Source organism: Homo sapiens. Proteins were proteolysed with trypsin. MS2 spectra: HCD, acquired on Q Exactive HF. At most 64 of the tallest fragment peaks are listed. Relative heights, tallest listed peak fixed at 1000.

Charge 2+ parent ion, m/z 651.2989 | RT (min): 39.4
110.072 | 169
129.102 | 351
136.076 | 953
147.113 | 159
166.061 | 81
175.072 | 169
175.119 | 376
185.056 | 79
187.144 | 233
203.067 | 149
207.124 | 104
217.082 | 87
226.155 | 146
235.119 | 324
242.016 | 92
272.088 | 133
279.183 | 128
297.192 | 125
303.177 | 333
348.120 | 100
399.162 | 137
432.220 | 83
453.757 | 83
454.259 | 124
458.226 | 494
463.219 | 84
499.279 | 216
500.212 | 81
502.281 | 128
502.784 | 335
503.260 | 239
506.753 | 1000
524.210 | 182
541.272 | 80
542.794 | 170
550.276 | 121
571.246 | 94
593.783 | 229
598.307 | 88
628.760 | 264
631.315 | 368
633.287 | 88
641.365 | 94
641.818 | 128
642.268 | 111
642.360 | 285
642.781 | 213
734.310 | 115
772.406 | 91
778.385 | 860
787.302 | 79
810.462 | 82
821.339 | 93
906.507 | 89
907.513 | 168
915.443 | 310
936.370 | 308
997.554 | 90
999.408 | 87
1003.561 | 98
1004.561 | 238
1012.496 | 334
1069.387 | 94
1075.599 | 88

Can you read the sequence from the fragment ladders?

Neutral mass 1300.583 Da (precursor m/z 651.2989, 2+).

y series, read from the C-terminus, beginning at water plus a proton (19.018):
y1 175.119: +156.101 = R
y2 303.177: +128.058 = Q
y3 432.220: +129.043 = E
y4 503.260: +71.040 = A
y5 631.315: +128.055 = Q
y6 778.385: +147.070 = F
y7 915.443: +137.058 = H
y8 1012.496: +97.053 = P
Remaining mass between the last y ion and MH+: 289.09 = a gap that this step does not resolve

Take a proton (1.007) as the start and read the b series from the N-terminus:
b2 203.067: +202.060 = a gap that fits A + M, or D + S (order open)
b ion 524.210: +321.143 = a gap that this step does not resolve
b ion 999.408: +475.198 = a gap that this step does not resolve
The gap from the last b ion to the whole peptide (MH+, less water) is 284.17, which corresponds to a gap that fits Q + R (order open)

Joining the ladders at b 203.067 and y 1012.496: 87.03 = S

So far the sequence reads <202.060>SPHFQAEQR, with masses in place of the unread parts.

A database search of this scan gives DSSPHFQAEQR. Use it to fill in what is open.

The gap of 202.060 is DS, calculated 202.059.
Total: 1300.580 Da calculated, 1300.583 Da from the precursor.

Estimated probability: 99%
Peak annotations: 175.119 y1; 303.177 y2; 432.220 y3; 503.260 y4; 631.315 y5; 778.385 y6; 915.443 y7; 458.226 y7++; 1012.496 y8; 506.753 y8++; 593.783 y10++; 203.067 b2; 524.210 b5; 999.408 b9; 500.212 b9++; 185.056 b2-H2O; 272.088 b3-H2O; 175.072 a2; 642.781 p-NH3++; 207.124 internal PH-CO; 235.119 internal PH; 110.072 imm H